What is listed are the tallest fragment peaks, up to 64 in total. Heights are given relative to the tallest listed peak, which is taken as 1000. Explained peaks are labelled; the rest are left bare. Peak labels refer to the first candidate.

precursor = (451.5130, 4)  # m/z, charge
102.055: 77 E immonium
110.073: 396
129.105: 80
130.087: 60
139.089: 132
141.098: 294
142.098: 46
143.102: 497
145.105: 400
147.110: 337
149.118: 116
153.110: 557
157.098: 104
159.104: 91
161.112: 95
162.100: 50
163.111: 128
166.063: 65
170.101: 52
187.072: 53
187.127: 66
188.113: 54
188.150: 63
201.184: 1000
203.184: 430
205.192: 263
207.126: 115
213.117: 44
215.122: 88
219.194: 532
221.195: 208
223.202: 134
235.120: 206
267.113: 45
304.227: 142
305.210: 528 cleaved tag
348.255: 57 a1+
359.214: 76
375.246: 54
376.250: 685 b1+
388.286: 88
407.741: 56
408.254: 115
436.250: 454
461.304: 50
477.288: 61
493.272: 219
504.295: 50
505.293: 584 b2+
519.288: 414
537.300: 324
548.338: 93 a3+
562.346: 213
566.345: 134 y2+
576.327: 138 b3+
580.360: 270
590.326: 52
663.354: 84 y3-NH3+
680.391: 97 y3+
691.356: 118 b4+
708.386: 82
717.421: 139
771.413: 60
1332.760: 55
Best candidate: (+304.21)-AEADK(+304.21)NDK(+304.21)
Conf.: near certain, 99%
Close rivals: none found
Mods: an iTRAQ 8-plex tag on the N-terminus, an iTRAQ 8-plex tag on K5 and an iTRAQ 8-plex tag on K8; Chemical formula: C56[13C]21H131N20[15N]3O25; Calculated mass: 1802.0302 Da; Bonds covered: 6 of 7; Order not fixed by the main ion series: D7-K8

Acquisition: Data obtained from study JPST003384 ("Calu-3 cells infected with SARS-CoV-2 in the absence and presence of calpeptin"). Species sampled: Homo sapiens. Protein digestion was performed with trypsin. Analysis was carried out on TripleTOF 5600.